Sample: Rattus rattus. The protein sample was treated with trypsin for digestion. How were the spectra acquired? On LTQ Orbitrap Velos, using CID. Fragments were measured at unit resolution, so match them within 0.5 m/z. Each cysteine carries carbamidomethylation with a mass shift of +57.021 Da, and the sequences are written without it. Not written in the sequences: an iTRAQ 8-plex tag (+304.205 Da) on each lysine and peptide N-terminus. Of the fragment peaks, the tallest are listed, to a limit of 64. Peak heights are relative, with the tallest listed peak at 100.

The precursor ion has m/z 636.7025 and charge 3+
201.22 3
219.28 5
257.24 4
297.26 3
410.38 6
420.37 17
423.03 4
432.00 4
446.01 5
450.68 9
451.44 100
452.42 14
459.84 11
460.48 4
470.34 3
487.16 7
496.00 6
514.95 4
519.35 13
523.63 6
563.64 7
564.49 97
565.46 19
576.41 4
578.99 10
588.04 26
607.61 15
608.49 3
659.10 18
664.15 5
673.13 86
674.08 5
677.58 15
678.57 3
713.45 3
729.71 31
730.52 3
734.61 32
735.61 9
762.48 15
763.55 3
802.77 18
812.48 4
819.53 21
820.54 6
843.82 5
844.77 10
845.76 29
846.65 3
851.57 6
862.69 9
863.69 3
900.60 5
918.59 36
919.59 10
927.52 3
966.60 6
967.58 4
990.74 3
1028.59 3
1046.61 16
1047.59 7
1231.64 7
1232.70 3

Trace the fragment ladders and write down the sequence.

The precursor m/z of 636.7025 at charge 3+ translates to a neutral mass of 1907.086 Da.

The y ladder begins at 19.018 (water plus a proton) and is read from the C-terminus:
y1 451.44: +432.42 = K(+304.21)
y2 564.49: +113.05 = L/I
y3 677.58: +113.09 = L/I
y4 734.61: +57.03 = G
y5 862.69: +128.08 = Q
y6 990.74: +128.05 = Q
Remainder from the last y ion to MH+: 917.35 = an unresolved gap

Series: b; read from: N-terminus; start: a proton (1.007):
b1 420.37: +419.36 = D with the terminal +304.21
b2 519.35: +98.98 = V
b3 576.41: +57.06 = G
b? 762.48: +186.07 = perhaps W, or A + D, or E + G, or S + V (order unknown)
b? 819.53: +57.05 = G
b? 918.59: +99.06 = V
b? 1046.61: +128.02 = Q
b? 1231.64: +185.03 = perhaps A + N, or G + Q (order unknown)
MH+ - H2O - last b ion: 658.44 = an unresolved gap

Partial sequence: DVG(186.07 Da)GVQQGLLK. Any L could be I.

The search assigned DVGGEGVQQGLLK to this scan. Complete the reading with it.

The gap of 186.07 is GE, calculated 186.064.
Peptide mass: 1907.094 Da (calculated).

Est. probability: 99%
Marked peaks: y1 = 451.44, y2 = 564.49, y3 = 677.58, y4 = 734.61, y5 = 862.69, y5++ = 432.00, y6 = 990.74, y6++ = 496.00, b1 = 420.37, b2 = 519.35, b3 = 576.41, b5 = 762.48, b6 = 819.53, b6++ = 410.38, b7 = 918.59, b7++ = 459.84, b8 = 1046.61, b9++ = 588.04, b10 = 1231.64, b11++ = 673.13, b12++ = 729.71, b7-H2O = 900.60, b8-H2O = 1028.59, b8-H2O++ = 514.95, b9-H2O++ = 578.99, b10-H2O++ = 607.61, y1 isotope = 452.42, y2 isotope = 565.46, y3 isotope = 678.57, y4 isotope = 735.61, b5 isotope = 763.55, b6 isotope = 820.54, y5 isotope = 863.69, b7 isotope = 919.59, b8 isotope = 1047.59, b10 isotope = 1232.70